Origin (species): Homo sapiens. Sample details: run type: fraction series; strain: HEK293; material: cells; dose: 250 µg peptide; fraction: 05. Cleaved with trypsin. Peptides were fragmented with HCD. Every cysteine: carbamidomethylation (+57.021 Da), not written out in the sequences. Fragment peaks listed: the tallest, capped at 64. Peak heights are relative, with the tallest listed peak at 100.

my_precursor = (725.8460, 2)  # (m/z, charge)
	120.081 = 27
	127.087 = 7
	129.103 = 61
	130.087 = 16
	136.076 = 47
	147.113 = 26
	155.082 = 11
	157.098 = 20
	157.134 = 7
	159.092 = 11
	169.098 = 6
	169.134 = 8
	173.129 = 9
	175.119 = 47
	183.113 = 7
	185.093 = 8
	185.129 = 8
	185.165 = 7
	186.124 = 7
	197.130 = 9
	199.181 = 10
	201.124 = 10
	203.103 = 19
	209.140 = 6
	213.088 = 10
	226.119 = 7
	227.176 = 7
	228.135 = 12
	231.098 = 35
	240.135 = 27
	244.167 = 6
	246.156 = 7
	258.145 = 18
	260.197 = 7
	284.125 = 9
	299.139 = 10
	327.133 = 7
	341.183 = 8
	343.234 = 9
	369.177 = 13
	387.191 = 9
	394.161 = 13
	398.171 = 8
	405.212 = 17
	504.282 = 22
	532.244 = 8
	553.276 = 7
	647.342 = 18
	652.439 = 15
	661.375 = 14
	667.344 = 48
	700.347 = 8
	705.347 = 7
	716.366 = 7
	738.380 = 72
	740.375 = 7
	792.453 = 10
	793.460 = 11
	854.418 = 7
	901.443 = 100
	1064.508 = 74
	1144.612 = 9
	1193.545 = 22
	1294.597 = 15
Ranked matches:
* GVTQ[Deamidated]YYAYVTER (prob. 0.99)
Mods: deamidation on Q4
Chemical formula: C66H95N15O22
Calculated monoisotopic mass: 1449.6776 Da
Precursor mass error: -0.1 ppm
Source protein: Probable ATP-dependent RNA helicase DDX6 (DDX6, P26196)
Residues the ladder does not order: G1-V2, T10-E11
Peak identities:
175.119,y1
405.212,y3
504.282,y4
667.344,y5
738.380,y6
901.443,y7
1064.508,y8
1193.545,y9
1294.597,y10
157.098,b2
258.145,b3
387.191,b4
240.135,b3-H2O
369.177,b4-H2O
532.244,b5-H2O
129.103,a2
173.129,internal-VT-CO
183.113,internal-VT-H2O
201.124,internal-VT
203.103,internal-TQ[Deamidated]-CO
213.088,internal-TQ[Deamidated]-H2O
231.098,internal-TQ[Deamidated]
299.139,internal-YY-CO
327.133,internal-YY
394.161,internal-TQ[Deamidated]Y
398.171,internal-YYA
136.076,imm. Y